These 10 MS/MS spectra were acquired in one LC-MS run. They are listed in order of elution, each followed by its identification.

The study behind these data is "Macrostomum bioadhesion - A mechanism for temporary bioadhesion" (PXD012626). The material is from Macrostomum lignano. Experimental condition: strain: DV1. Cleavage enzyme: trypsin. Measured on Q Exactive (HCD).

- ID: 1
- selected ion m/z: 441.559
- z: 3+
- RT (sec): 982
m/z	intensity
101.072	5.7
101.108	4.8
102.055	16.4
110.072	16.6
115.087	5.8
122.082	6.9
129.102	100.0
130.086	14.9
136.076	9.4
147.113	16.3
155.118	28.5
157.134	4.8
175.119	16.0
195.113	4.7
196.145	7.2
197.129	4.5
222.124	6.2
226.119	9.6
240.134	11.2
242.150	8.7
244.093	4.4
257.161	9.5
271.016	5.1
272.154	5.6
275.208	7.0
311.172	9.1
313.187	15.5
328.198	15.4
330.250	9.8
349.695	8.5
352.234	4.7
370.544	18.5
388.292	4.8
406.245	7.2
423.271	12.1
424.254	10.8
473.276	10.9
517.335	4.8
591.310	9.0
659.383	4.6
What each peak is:
147.113,y1 +K
275.208,y2 +K
388.292,y3 +L
517.335,y4 +E
129.102,y1-18
130.086,y1-17
101.108,a1
102.055,Imm-E
Possible peptides:
1. KM[+15.9949]EGETNELKK, probable
Mods: oxidation on M2
Chemical formula: C54H95N15O21S
Monoisotopic mass: 1321.6548 Da
Bond coverage: 4 of 10

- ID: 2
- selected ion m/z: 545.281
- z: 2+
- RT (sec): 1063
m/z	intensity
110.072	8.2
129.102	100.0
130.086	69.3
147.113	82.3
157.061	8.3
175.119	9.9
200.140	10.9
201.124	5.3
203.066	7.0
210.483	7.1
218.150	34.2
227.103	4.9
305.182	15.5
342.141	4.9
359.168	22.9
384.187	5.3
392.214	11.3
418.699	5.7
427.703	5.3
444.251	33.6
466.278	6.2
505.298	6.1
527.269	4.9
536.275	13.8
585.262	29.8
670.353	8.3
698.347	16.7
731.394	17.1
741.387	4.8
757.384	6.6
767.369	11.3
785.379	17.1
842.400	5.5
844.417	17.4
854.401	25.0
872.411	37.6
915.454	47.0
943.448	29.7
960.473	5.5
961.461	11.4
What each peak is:
147.113,y1 +K
218.150,y2 +A
305.182,y3 +S
392.214,y4 +S
505.298,y5 +L
731.394,y7 +PE
444.251,y8^2 +R
203.066,b2 +SD
359.168,b3 +R
585.262,b5 +PE
698.347,b6 +L
785.379,b7 +S
872.411,b8 +S
943.448,b9 +A
129.102,y1-18
130.086,y1-17
200.140,y2-18
201.124,y2-17
342.141,b3-17
767.369,b7-18
384.187,b7-18^2
854.401,b8-18
427.703,b8-18^2
670.353,a6
757.384,a7
844.417,a8
915.454,a9
536.275,prec-18^2
227.103,int PE
Possible peptides:
1. SDRPELSSAK, confident
Mods: none
Chemical formula: C44H76N14O18
Monoisotopic mass: 1088.5462 Da
Bond coverage: 7 of 9

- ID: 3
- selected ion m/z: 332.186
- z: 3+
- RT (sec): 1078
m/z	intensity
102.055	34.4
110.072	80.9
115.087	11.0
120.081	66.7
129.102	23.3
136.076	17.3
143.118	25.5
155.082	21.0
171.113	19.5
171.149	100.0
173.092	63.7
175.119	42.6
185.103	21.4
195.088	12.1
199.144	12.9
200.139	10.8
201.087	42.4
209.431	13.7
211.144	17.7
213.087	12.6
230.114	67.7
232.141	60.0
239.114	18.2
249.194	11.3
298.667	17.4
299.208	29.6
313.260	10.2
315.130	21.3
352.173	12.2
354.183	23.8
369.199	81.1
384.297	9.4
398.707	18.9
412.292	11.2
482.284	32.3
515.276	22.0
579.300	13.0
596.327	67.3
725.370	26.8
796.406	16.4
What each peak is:
175.119,y1 +R
232.141,y2 +G
369.199,y3 +H
185.103,y3^2
482.284,y4 +L
596.327,y5 +N
298.667,y5^2
725.370,y6 +E
796.406,y7 +A
398.707,y7^2
199.144,b2 +VV
352.173,y3-17
579.300,y5-17
354.183,y6-18^2
171.149,a2
143.118,int VA-28
171.113,int VA
173.092,int AE-28
195.088,int HG
201.087,int AE
315.130,int AEN
102.055,Imm-E
110.072,Imm-H
Possible peptides:
1. VVAENLHGR, confident
Mods: none
Chemical formula: C42H71N15O13
Monoisotopic mass: 993.5356 Da
Bond coverage: 7 of 8

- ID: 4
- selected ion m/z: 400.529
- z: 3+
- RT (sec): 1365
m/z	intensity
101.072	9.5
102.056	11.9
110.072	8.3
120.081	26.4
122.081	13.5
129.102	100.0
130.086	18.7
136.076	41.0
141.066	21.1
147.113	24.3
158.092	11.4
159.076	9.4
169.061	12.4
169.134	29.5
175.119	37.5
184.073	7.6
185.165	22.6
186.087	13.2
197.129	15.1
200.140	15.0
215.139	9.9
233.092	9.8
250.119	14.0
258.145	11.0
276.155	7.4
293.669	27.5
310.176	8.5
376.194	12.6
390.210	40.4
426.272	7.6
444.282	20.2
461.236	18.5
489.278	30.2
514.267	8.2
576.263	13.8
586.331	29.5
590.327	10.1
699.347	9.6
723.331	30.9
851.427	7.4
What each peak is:
147.113,y1 +K
276.155,y2 +E
461.236,y4 +AN
576.263,y5 +D
723.331,y6 +F
851.427,y7 +K
186.087,b2 +AN
129.102,y1-18
130.086,y1-17
258.145,y2-18
169.061,b2-17
158.092,a2
102.056,Imm-E
120.081,Imm-F
136.076,Imm-Y
Possible peptides:
1. ANYKFDANEK, confident
Mods: none
Chemical formula: C53H78N14O18
Monoisotopic mass: 1198.5619 Da
Bond coverage: 7 of 9

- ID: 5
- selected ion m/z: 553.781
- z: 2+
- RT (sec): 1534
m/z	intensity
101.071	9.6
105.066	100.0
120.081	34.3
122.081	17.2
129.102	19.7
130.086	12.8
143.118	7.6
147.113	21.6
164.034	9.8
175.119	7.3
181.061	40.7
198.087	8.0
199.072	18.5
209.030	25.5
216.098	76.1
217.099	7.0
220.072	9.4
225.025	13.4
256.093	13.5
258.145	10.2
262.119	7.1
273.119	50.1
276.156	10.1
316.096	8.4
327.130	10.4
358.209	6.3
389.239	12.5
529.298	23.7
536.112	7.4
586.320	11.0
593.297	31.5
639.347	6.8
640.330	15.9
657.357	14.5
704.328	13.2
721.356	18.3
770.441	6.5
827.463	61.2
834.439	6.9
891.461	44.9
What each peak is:
147.113,y1 +K
276.156,y2 +E
389.239,y3 +L
593.297,y5 +GM[+15.9949]
721.356,y6 +Q
834.439,y7 +L
891.461,y8 +G
216.098,b2 +SQ
273.119,b3 +G
129.102,y1-18
130.086,y1-17
258.145,y2-18
529.298,y5-64
657.357,y6-64
704.328,y6-17
770.441,y7-64
827.463,y8-64
198.087,b2-18
199.072,b2-17
256.093,b3-17
101.071,Imm-Q
217.099,b2 iso1
Possible peptides:
1. SQGLQGM[+15.9949]LEK, confident
Mods: oxidation on M7
Chemical formula: C45H79N13O17S
Monoisotopic mass: 1105.5438 Da
Bond coverage: 7 of 9

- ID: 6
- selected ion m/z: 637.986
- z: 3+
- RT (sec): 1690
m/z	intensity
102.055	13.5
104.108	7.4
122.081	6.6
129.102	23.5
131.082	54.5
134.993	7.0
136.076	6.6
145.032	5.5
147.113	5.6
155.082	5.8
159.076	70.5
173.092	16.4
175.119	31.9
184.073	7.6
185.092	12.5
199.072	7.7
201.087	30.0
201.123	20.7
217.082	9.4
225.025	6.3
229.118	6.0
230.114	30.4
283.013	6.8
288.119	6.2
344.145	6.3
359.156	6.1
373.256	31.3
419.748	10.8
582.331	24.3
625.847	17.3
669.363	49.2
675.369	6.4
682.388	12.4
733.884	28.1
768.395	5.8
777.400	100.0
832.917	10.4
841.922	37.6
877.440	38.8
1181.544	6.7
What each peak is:
175.119,y1 +R
373.256,y3 +VV
682.388,y6 +PPD
419.748,y7^2 +R
582.331,y10^2 +PVE
625.847,y11^2 +S
669.363,y12^2 +S
733.884,y13^2 +E
777.400,y14^2 +S
841.922,y15^2 +E
877.440,y16^2 +A
159.076,b2 +SA
230.114,b3 +A
359.156,b4 +E
768.395,y14-18^2
832.917,y15-18^2
131.082,a2
173.092,int AE-28
185.092,int SP
199.072,int ES-18
201.087,int AE
201.123,int VE-28
217.082,int ES
229.118,int VE
288.119,int AES
102.055,Imm-E
Possible peptides:
1. SAAESESSPVERPPDVVR, confident
Mods: none
Chemical formula: C79H130N24O31
Monoisotopic mass: 1910.9334 Da
Bond coverage: 11 of 17

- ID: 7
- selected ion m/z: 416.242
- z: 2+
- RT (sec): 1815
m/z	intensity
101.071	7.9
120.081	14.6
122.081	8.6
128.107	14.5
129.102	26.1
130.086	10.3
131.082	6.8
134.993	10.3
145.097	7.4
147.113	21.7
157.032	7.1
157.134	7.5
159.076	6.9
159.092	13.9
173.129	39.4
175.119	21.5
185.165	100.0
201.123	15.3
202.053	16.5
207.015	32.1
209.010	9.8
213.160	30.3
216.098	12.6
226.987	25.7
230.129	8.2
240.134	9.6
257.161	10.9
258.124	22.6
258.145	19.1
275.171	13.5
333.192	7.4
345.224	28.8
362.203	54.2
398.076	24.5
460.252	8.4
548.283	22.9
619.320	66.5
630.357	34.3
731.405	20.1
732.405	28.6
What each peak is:
147.113,y1 +K
275.171,y2 +Q
362.203,y3 +S
548.283,y4 +W
619.320,y5 +A
732.405,y6 +L
213.160,b2 +VL
129.102,y1-18
130.086,y1-17
257.161,y2-18
258.145,y2-17
185.165,a2
216.098,int SQ
230.129,int AW-28
258.124,int AW
101.071,Imm-Q
159.092,Imm-W
Possible peptides:
1. VLAWSQK, confident
Mods: none
Chemical formula: C39H62N10O10
Monoisotopic mass: 830.4650 Da
Bond coverage: 6 of 6
Probable second peptide in the scan: VTGLDGIR (2+), giving y1 175.119, b2 201.123, y3 345.224, y4 460.252, y6 630.357, y7 731.405

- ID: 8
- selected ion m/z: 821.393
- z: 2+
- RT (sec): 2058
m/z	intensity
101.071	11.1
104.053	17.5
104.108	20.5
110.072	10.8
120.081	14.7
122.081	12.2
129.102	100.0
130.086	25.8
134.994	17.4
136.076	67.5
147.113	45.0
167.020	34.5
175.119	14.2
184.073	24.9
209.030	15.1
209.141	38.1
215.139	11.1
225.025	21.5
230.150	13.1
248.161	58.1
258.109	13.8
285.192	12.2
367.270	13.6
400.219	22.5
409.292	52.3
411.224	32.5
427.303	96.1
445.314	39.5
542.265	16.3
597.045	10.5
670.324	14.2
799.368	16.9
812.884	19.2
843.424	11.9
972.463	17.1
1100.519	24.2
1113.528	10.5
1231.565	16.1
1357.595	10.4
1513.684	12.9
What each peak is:
147.113,y1 +K
248.161,y2 +T
411.224,y3 +Y
542.265,y4 +M
670.324,y5 +Q
799.368,y6 +E
1113.528,y9 +NSI
1357.595,y11 +DE
1513.684,y13 +GV
285.192,b3 +KGV
400.219,b4 +D
843.424,b8
972.463,b9 +E
1100.519,b10 +Q
1231.565,b11 +M
129.102,y1-18
130.086,y1-17
230.150,y2-18
812.884,prec-17^2
258.109,int EQ
101.071,Imm-Q
104.053,Imm-M
136.076,Imm-Y
Possible peptides:
1. KGVDENSIEQMYTK, confident
Mods: none
Chemical formula: C69H112N18O26S
Monoisotopic mass: 1640.7716 Da
Bond coverage: 10 of 13

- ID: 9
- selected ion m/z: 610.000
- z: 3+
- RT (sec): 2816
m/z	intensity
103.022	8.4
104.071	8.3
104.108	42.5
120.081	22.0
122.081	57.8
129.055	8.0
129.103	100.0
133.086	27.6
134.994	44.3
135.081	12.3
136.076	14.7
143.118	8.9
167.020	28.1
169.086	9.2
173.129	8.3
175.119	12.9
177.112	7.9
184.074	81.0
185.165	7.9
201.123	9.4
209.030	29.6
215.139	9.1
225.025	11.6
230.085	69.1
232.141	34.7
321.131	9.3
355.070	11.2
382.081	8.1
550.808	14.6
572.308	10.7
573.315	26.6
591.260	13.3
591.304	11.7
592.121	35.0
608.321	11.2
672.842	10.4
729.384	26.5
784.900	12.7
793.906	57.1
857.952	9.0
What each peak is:
175.119,y1 +R
232.141,y2 +G
550.808,y9^2
608.321,y10^2 +D
672.842,y11^2 +E
729.384,y12^2 +L
793.906,y13^2 +E
857.952,y14^2 +K
572.308,y14^3
784.900,y13-18^2
177.112,b3-18^2
Possible peptides:
1. IKELEDLLEIERDGR, confident
Mods: none
Chemical formula: C78H134N22O28
Monoisotopic mass: 1826.9738 Da
Bond coverage: 8 of 14

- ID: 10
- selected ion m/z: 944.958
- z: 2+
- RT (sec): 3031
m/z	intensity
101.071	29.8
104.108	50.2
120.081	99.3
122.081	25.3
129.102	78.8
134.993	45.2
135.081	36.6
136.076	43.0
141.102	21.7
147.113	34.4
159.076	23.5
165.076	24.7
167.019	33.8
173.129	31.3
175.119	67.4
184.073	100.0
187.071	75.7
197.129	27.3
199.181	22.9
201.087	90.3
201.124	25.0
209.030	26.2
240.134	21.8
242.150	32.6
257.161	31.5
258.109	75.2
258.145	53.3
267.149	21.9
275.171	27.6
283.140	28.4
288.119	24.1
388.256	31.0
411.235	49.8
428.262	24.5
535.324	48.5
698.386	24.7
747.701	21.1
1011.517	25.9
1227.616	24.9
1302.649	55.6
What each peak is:
147.113,y1 +K
275.171,y2 +Q
388.256,y3 +I
535.324,y4 +F
698.386,y5 +Y
1302.649,y11
187.071,b2 +GE
258.109,b3 +A
129.102,y1-18
257.161,y2-18
258.145,y2-17
1227.616,y10-18
159.076,a2
288.119,int AES
101.071,Imm-Q
120.081,Imm-F
136.076,Imm-Y
Possible peptides:
1. GEAESLGSFANQYFIQK, confident
Mods: none
Chemical formula: C85H125N21O28
Monoisotopic mass: 1887.9003 Da
Bond coverage: 8 of 16
Species: Macrostomum lignano